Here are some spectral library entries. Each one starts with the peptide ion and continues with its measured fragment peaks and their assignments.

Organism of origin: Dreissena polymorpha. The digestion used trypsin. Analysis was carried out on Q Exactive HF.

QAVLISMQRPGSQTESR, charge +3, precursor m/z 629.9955
682.323, 100 <y12++>
738.866, 63 <y13++>
182.092, 56 <b2-H2O>
262.151, 50 <y2>
795.409, 48 <y14++>
844.944, 40 <y15++>
185.165, 36 <internal VL-CO>
861.403, 36 <y8>
556.315, 33
416.297, 32
175.119, 28 <y1>
154.097, 27
1014.577, 27
299.171, 26 <b3>
281.160, 25 <b3-H2O>
172.108, 24 <a2>
155.082, 23 <internal PG>
200.103, 21 <b2>
829.485, 21
141.102, 19
796.402, 18
638.807, 18 <y11++>
213.020, 18
283.140, 16
623.992, 15 <precursor-H2O+++>
716.399, 15
217.133, 14
199.180, 14
1045.461, 14
282.144, 14 <b3-NH3>
213.159, 13 <internal VL>
1074.477, 13
147.113, 12
288.202, 12
1015.565, 11
394.244, 11 <b4-H2O>
367.233, 11
136.076, 11
927.421, 10
547.802, 10
Match confidence: 0.99

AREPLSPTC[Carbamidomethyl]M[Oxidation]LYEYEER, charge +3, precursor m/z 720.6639
888.375, 100 <y6>
654.355, 86 <b6>
175.119, 58 <y1>
703.352, 52
725.305, 51 <y5>
1001.456, 45 <y7>
636.346, 43 <b6-H2O>
596.265, 40 <y4>
728.401, 38
567.322, 33 <b5>
914.508, 32
304.160, 31 <y2>
1213.654, 28
1084.493, 22 <y8-CH4SO>
357.191, 14 <b3>
274.186, 12
852.455, 12 <b8>
200.139, 11
539.328, 11 <a5>
199.181, 11
685.340, 11
159.091, 10
707.305, 10 <y5-H2O>
967.504, 10
1244.552, 10
827.472, 9
626.355, 9
452.235, 9
1159.524, 9 <b10>
921.481, 9
171.113, 9
1018.508, 9
201.123, 9 <internal LS>
433.201, 8 <y3>
376.162, 8
319.139, 8
211.119, 8 <b2-NH3>
1161.526, 8
1012.497, 8 <b9>
272.175, 8
Match confidence: 0.99

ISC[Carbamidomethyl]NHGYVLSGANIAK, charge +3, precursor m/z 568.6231
129.102, 100 <y1-H2O>
660.368, 97 <y7>
931.409, 51 <b8>
832.336, 48 <b7>
573.336, 42 <y6>
773.452, 40 <y8>
175.119, 39
218.150, 38 <y2>
402.676, 36
173.128, 33 <a2>
120.081, 32
136.076, 32 <Imm-Y>
147.113, 32 <y1>
201.123, 30 <b2>
719.257, 29
330.141, 29 <internal SGAN>
778.460, 29
818.323, 27
1092.594, 23 <y11>
443.223, 21
130.086, 20 <y1-NH3>
200.139, 19 <y2-H2O>
691.259, 19
244.092, 18
795.885, 17 <y15++>
435.233, 17
219.149, 17
894.431, 16
452.209, 16
804.349, 16 <a7>
426.197, 15
415.228, 15
516.313, 15 <y5>
669.271, 15 <b6>
556.193, 15
243.108, 14 <internal GAN>
445.277, 13 <y4>
546.246, 13
216.097, 8 <internal SGA>
563.322, 8
Match confidence: 0.99

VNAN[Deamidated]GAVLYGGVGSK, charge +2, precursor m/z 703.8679
214.119, 100 <b2>
780.425, 80 <y8>
504.278, 75 <y6>
667.342, 73 <y7>
879.495, 47 <y9>
1122.579, 38 <y12>
291.167, 36 <y3>
129.102, 32 <y1-H2O>
197.092, 30 <b2-NH3>
169.097, 29
1193.617, 24 <y13>
1007.557, 24 <y11>
950.531, 21 <y10>
447.255, 21 <y5>
285.156, 20 <b3>
158.092, 19 <internal NA-CO>
511.215, 18 <b6-NH3>
412.146, 17
244.093, 17 <internal AN[Deamidated]G>
343.160, 16 <internal N[Deamidated]GAV>
186.088, 14 <internal NA>
147.113, 14 <y1>
366.141, 14
297.119, 12
390.234, 11 <y4>
186.124, 10 <a2>
456.246, 10
234.145, 10 <y2>
110.071, 10
240.134, 10
120.081, 10
337.151, 8
185.164, 7 <internal VL-CO>
136.075, 7 <Imm-Y>
213.160, 7 <internal VL>
315.132, 6 <internal AN[Deamidated]GA>
141.066, 5
145.061, 5 <internal GS>
394.134, 5
386.202, 4
Match confidence: 0.99